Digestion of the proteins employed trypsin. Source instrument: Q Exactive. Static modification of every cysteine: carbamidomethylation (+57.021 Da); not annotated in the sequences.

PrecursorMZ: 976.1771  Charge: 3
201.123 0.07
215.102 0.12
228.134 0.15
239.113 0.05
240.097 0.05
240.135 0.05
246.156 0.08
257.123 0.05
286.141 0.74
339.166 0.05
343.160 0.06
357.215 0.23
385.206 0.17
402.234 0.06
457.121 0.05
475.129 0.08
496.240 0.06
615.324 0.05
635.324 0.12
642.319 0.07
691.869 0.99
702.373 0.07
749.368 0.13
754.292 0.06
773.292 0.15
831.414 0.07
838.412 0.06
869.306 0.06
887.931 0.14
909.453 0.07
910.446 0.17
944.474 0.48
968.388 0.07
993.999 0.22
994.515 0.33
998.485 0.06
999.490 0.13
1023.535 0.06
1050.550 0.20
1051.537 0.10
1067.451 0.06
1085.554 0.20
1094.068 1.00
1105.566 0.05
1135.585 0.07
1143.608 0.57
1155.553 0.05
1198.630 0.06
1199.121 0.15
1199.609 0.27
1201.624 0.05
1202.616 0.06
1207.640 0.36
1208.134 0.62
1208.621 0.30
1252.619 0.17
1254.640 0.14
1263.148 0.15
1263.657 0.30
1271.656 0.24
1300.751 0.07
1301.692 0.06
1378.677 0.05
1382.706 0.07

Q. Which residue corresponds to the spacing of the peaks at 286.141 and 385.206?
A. The residue mass of valine (V) is 99.068, which matches the gap of 99.065.

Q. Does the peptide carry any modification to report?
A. No modifications to list.

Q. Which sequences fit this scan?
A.
1. GIDVQQVSLVINYDLPANRENYIHR, probability 99%

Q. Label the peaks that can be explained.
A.
201.12 → int. SL
215.10 → int. DV
228.13 → int. VQ
257.12 → int. QQ
286.14 → b3
343.16 → int. DVQ
357.22 → a4
385.21 → b4
496.24 → b5-NH3
635.32 → y10^2
691.87 → y11^2
702.37 → y5
749.37 → y12^2
831.41 → y6
887.93 → y14^2
944.47 → y15^2
994.00 → y16^2
1050.55 → y17^2
1085.55 → y18-NH3^2
1094.07 → y18^2
1143.61 → y19^2
1155.55 → y9-NH3
1198.63 → y20-H2O^2
1199.12 → y20-NH3^2
1207.64 → y20^2
1208.13 → y20^2 13C
1252.62 → y10-NH3
1263.15 → y21-NH3^2
1263.66 → y21-NH3^2 13C
1271.66 → y21^2
1382.71 → y11

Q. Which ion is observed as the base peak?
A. The ion y18^2 gives the peak at m/z 1094.068; it corresponds to the last 18 residues (SLVINYDLPANRENYIHR), charge 2+.